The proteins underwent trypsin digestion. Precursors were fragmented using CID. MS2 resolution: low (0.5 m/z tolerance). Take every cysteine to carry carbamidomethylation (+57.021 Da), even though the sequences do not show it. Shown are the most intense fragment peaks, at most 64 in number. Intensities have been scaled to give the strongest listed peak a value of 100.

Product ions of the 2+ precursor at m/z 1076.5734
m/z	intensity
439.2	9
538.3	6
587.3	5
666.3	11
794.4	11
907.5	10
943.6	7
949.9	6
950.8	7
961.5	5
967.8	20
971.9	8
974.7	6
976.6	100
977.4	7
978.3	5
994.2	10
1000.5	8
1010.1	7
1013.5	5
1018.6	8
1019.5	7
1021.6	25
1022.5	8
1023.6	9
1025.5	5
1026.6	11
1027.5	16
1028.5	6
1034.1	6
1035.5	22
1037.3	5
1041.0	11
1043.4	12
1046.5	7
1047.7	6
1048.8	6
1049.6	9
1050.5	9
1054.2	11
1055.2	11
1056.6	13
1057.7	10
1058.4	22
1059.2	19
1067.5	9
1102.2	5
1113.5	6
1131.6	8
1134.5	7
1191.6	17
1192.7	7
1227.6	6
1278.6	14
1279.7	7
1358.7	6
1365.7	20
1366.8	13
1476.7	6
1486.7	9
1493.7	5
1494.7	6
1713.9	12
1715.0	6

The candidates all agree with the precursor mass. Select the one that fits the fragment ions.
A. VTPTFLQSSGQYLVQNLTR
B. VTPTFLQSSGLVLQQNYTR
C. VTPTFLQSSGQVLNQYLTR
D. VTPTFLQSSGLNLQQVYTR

D, namely VTPTFLQSSGLNLQQVYTR. Per candidate, the matched b and y ions number 9 for A, 13 for B, 12 for C and 19 for D.

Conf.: high, 99%
Peak assignments: 976.6 [y17++] | 1021.6 [y8] | 1365.7 [y12] | 1191.6 [y10] | 1278.6 [y11] | 1366.8 [y12 M+1] | 1713.9 [b16] | 666.3 [y5] | 794.4 [y6] | 907.5 [y7] | 439.2 [y3] | 1067.5 [p-H2O++] | 1486.7 [b14] | 1022.5 [y8 M+1] | 1000.5 [b10-H2O] | 1018.6 [b10] | 1131.6 [b11] | 1279.7 [y11 M+1] | 1192.7 [y10 M+1] | 1134.5 [y9] | 1715.0 [b16 M+1] | 1113.5 [b11-H2O] | 1494.7 [y13 M+1] | 1476.7 [y13-NH3] | 1227.6 [b12-H2O] | 538.3 [y4] | 1358.7 [b13] | 1493.7 [y13] | 961.5 [b9] | 587.3 [y10-H2O++]